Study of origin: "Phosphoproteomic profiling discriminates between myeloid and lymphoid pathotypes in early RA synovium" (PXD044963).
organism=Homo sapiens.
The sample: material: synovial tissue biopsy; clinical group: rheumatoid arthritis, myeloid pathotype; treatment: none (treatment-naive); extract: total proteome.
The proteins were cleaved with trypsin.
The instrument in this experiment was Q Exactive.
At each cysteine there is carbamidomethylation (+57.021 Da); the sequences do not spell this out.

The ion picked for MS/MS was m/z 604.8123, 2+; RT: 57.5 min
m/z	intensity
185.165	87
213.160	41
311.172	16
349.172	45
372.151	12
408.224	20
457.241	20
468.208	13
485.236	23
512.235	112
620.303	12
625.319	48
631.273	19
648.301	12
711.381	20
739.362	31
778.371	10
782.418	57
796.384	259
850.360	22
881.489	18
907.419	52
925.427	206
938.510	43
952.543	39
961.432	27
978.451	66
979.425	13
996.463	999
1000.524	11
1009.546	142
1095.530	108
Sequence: LVAEGNLYSDK [99%]
Modified residues: none | Formula: C53H85N13O19 | Calculated monoisotopic mass: 1207.6085 Da | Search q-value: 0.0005 | From protein: Spectrin beta chain, erythrocytic (SPTB, P11277) | Position in protein: 1234-1244 | Taxon: Homo sapiens | Precursor neutral mass: 1207.610 Da
Ions assigned: {"996.463": "y9", "796.384": "y7", "925.427": "y8", "512.235": "y4", "1095.530": "y10", "185.165": "a2", "978.451": "y9-H2O", "907.419": "y8-H2O", "625.319": "y5", "349.172": "y3", "213.160": "b2", "739.362": "y6", "372.151": "internal AEGN", "778.371": "y7-H2O"}